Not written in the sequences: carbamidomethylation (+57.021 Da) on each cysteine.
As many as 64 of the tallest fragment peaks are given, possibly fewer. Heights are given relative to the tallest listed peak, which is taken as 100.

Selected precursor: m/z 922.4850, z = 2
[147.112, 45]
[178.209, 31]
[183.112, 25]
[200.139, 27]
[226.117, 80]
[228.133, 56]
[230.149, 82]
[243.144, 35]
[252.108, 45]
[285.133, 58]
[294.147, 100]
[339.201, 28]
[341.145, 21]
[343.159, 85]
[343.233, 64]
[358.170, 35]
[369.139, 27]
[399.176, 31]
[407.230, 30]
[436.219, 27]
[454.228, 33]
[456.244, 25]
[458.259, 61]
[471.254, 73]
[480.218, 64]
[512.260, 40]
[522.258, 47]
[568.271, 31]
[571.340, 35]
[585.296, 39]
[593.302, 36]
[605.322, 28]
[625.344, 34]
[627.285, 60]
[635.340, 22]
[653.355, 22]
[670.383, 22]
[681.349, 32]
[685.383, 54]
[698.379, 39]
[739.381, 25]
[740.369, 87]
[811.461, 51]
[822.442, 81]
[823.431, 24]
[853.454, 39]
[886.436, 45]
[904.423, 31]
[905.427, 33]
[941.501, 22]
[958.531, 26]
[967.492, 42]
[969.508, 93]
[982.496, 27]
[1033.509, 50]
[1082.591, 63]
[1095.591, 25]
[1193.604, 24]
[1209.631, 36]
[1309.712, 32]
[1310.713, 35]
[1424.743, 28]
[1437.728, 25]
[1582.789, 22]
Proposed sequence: LNKDNLLFHNIDLM[+15.9949]K (prob. 99%)
Modifications: oxidation on M14
Calculated monoisotopic mass: 1842.9662 Da
Precursor error: -5.8 ppm
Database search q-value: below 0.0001
Observed mass: 1842.955 Da
Residues the ladder does not order: L1-N2, K3-D4
Annotation: 147.112: y1 | 294.147: y2 | 407.230: y3 | 522.258: y4 | 635.340: y5 | 886.436: y7 | 1033.509: y8 | 228.133: b2 | 471.254: b4 | 585.296: b5 | 698.379: b6 | 811.461: b7 | 958.531: b8 | 1095.591: b9 | 1209.631: b10 | 605.322: b10++ | 230.149: y2-CH4SO | 343.233: y3-CH4SO | 458.259: y4-CH4SO | 571.340: y5-CH4SO | 685.383: y6-CH4SO | 822.442: y7-CH4SO | 969.508: y8-CH4SO | 1082.591: y9-CH4SO | 1309.712: y11-CH4SO | 1424.743: y12-CH4SO | 339.201: b3-NH3 | 454.228: b4-NH3 | 568.271: b5-NH3 | 681.349: b6-NH3 | 941.501: b8-NH3 | 200.139: a2 | 670.383: a6 | 343.159: int. DNL | 358.170: int. NKD | 399.176: int. FHN | 456.244: int. DNLL | 480.218: int. HNID | 512.260: int. LFHN | 1310.713: y11-CH4SO M+1

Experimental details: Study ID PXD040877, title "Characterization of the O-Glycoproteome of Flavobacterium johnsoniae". Sampled organism(s): Flavobacterium johnsoniae UW101. Cells fractionated into membrane, soluble and culture fluid; SDS-PAGE, 12 gel bands excised, in-gel trypsin digestion; label-free LC-MS/MS on Orbitrap Fusion Lumos. Experimental condition: strain: UW101; material: soluble fraction; extract: SDS-PAGE gel bands, trypsin digest. Proteins were proteolysed with trypsin. Source instrument: Orbitrap Fusion Lumos.